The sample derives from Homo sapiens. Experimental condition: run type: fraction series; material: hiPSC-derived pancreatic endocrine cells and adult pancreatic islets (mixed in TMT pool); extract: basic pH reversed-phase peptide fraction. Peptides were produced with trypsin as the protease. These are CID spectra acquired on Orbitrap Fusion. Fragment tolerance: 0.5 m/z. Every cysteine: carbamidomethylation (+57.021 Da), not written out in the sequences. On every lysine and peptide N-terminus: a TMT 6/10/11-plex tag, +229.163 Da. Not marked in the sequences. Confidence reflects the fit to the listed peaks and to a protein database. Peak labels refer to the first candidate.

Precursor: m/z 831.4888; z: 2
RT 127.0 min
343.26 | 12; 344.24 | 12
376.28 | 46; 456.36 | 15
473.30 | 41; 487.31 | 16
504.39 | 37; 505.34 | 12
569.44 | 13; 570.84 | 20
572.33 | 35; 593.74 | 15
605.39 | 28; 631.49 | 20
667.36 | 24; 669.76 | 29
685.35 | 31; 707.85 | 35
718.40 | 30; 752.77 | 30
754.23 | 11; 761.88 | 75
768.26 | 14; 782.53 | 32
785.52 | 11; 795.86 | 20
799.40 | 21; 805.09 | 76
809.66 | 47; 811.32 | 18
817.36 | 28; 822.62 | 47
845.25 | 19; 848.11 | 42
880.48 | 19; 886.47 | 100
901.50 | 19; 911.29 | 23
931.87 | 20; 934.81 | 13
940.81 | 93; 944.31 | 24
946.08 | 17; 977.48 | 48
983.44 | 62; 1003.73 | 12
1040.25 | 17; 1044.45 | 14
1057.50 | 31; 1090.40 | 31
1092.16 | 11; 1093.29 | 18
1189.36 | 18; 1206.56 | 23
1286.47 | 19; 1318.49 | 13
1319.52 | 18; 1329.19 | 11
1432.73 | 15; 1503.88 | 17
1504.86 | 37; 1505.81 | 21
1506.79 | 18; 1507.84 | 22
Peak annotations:
376.28  y1
504.39  y2
605.39  y3
718.40  y4
817.36  y5
977.48  y6
1090.40  y7
1318.49  y9
344.24  b1
473.30  b2
572.33  b3
685.35  b4
845.25  b5
944.31  b6
1057.50  b7
1286.47  b9
487.31  y2-NH3
799.40  y5-H2O
456.36  b2-NH3
667.36  b4-H2O
822.62  parent-H2O++
505.34  y2 isotope
Possible identities:
#1 NEVLCVLTQK, probability 99%
Modified residues: only the fixed ones
Monoisotopic mass: 1660.9588 Da
Precursor mass error: +2.6 ppm
Matched intensity: 34%
Taxon: Homo sapiens
Measured neutral mass: 1660.963 Da
Stretches of unproven order: none